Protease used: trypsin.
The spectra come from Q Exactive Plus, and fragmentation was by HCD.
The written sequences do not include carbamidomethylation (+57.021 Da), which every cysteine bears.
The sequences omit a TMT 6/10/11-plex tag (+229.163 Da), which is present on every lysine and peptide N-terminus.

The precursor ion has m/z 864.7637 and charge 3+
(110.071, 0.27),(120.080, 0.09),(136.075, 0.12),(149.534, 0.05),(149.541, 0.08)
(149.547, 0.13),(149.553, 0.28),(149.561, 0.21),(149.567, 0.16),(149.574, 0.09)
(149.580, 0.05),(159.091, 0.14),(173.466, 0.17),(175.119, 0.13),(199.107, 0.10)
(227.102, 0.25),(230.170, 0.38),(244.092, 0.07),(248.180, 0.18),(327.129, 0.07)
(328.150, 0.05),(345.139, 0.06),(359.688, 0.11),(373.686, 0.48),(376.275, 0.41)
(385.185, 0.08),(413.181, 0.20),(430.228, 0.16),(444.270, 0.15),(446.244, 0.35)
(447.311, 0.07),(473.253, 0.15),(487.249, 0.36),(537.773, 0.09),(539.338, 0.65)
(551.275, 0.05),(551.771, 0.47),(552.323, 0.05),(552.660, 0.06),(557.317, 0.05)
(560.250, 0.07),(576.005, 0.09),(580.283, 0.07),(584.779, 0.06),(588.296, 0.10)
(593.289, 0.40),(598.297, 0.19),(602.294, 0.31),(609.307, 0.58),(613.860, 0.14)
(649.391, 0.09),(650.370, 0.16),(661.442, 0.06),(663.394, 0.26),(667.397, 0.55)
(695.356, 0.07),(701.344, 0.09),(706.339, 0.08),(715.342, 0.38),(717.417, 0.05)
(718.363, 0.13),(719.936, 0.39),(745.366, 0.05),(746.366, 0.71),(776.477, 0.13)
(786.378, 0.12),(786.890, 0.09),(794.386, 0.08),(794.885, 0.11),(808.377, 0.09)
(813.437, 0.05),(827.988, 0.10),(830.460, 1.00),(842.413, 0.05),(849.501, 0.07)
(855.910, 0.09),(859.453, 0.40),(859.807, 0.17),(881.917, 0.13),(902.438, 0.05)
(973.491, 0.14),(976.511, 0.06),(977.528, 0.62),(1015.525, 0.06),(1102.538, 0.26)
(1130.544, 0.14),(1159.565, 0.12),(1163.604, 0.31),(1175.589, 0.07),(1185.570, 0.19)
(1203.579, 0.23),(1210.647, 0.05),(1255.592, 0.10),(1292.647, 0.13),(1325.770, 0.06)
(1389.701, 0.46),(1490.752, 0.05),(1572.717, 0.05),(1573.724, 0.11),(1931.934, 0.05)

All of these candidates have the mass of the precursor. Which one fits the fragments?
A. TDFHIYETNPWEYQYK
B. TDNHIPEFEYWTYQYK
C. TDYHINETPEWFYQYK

It is C, TDYHINETPEWFYQYK. Series b and y, matched ions: 6 for A, 6 for B and 25 for C.

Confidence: 99%
Assigned peaks: 110.071 [immonium H], 120.080 [immonium F], 136.075 [immonium Y], 159.091 [immonium W], 199.107 [int(TP)], 227.102 [int(PE)], 230.170 [whole tag], 244.092 [int(NE)], 327.129 [int(NET-H2O)], 328.150 [int(ETP)], 345.139 [int(NET)], 373.686 [b4++], 376.275 [y1], 413.181 [int(PEW)], 430.228 [b5++], 446.244 [b2], 487.249 [b6++], 539.338 [y2], 551.771 [b7++], 560.250 [int(PEWF)], 593.289 [b8-H2O++], 602.294 [b8++], 609.307 [b3], 650.370 [y3-NH3], 667.397 [y3], 695.356 [y8++], 706.339 [b10-H2O++], 715.342 [b10++], 746.366 [b4], 808.377 [b11++], 813.437 [y4-NH3], 830.460 [y4], 859.453 [b5], 881.917 [b12++], 973.491 [b6], 977.528 [y5], 1102.538 [b7], 1163.604 [y6], 1175.589 [a8], 1185.570 [b8-H2O], 1203.579 [b8], 1292.647 [y7], 1389.701 [y8], 1490.752 [y9]